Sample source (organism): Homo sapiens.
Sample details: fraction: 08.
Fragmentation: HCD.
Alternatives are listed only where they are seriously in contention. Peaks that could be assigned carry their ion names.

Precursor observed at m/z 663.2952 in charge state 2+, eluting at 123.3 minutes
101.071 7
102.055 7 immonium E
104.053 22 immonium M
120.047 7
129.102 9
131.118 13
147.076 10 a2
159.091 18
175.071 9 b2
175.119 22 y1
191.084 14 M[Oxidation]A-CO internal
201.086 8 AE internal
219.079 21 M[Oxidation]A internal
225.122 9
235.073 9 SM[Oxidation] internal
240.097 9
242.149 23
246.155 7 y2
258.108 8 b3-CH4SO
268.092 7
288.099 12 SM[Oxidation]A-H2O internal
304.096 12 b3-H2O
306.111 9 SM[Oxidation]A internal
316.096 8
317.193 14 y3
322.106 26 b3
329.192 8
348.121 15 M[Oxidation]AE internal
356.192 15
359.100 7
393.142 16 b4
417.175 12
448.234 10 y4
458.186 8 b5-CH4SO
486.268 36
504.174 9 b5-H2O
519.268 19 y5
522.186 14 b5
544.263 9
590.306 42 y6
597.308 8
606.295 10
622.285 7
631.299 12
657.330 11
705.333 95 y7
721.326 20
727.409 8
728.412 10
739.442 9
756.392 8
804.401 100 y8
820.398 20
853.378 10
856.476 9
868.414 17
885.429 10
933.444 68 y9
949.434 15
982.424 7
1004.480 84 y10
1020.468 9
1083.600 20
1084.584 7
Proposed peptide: SSM[Oxidation]AEVDAAMAAR (confidence 99%)
Modifications: oxidation on M3; Elemental formula: C51H88N16O21S2; Cleavages seen: 11 of 12; From protein: Heterogeneous nuclear ribonucleoproteins A2/B1 (HNRNPA2B1, P22626); Protein's organism: Homo sapiens; Observed mass: 1324.576 Da; Order not shown by the fragments: none